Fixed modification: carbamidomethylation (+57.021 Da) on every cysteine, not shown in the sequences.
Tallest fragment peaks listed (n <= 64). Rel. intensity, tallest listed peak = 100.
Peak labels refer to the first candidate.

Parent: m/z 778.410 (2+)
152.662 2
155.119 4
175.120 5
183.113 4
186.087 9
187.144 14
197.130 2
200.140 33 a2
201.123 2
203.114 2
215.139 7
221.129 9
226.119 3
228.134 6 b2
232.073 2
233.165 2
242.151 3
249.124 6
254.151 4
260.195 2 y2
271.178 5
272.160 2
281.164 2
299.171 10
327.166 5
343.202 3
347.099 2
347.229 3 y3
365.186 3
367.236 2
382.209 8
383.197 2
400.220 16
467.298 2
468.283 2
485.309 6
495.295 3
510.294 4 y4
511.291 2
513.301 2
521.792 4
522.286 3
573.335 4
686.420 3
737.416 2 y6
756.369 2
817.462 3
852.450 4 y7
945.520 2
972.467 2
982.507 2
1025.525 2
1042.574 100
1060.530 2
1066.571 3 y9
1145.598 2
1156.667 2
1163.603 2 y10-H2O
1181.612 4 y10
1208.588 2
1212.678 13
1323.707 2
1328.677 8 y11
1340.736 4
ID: NIFDTLDNIYSIK
Estimated confidence: 90%
Also possible: none
Modifications: none | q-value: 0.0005 | Neutral mass: 1554.805 Da | Residues the ladder does not order: N1-I2, T5-L6, N8-I9, I12-K13

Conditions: Recorded for this sample: organism: Plasmodium falciparum; strain: NF54; extract: streptavidin pull-down of biotinylated proteins; method: nanoLC-MS/MS Orbitrap Exploris 480 DDA positive mode. The protein sample was treated with trypsin for digestion. Fragment ions were generated by HCD.